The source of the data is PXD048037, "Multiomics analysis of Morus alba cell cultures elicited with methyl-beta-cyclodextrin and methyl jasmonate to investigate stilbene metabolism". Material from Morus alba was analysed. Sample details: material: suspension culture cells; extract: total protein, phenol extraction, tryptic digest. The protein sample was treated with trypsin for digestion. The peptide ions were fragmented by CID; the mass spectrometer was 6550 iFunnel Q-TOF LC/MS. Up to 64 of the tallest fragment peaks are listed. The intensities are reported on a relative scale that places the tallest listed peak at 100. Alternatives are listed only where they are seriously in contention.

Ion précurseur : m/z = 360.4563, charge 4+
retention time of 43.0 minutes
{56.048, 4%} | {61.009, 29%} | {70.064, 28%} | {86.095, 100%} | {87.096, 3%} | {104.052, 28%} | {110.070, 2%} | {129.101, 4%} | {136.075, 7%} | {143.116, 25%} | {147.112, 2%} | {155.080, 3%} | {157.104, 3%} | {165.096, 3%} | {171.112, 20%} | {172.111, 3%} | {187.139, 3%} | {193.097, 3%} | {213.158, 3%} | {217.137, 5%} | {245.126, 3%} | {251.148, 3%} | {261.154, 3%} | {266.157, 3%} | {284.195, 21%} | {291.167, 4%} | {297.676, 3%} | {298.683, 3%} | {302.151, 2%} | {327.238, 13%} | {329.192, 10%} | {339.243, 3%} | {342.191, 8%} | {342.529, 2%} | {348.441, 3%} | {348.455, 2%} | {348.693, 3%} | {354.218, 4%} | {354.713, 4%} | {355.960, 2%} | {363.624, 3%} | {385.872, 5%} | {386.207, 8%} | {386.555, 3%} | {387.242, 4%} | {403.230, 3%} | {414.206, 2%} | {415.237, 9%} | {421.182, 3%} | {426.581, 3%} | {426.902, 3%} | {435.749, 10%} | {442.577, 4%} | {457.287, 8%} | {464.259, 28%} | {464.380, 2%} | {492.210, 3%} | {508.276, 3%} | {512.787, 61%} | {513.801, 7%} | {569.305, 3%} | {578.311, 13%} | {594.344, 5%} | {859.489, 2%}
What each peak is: y(3)+ +PGR 329.192 | y(4)+ +K 457.287 | y(5)+ +H 594.344 | y(5)++ 297.676 | y(6)++ +I 354.218 | y(7)++ +Y 435.749 | y(8)++ +G 464.259 | y(9)++ +P 512.787 | y(9)+++ 342.191 | y(10)++ +M 578.311 | y(10)+++ 385.872 | y(12)+++ +GI 442.577 | b(2)+ +IG 171.112 | b(3)+ +I 284.195 | b(4)+ +M 415.237 | b(6)+ +PG 569.305 | b(11)+++ 403.230 | a(2)+ 143.116 | a(4)+ 387.242 | int. PG 155.080 | int. IH 251.148 | int. GIM 302.151 | imm P 70.064 | imm L/I 86.095 | imm M 104.052 | imm H 110.070 | imm Y 136.075
Suggested sequence: IGIMPGYIHKPGR
Conf.: very high, 99%
Modifications: none; Elemental formula: C66H107N19O15S; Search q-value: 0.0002; From protein: Succinyl-CoA ligase [ADP-forming] subunit alpha-1 (L484_007391, W9QCM0); Stretches of unproven order: G12-R13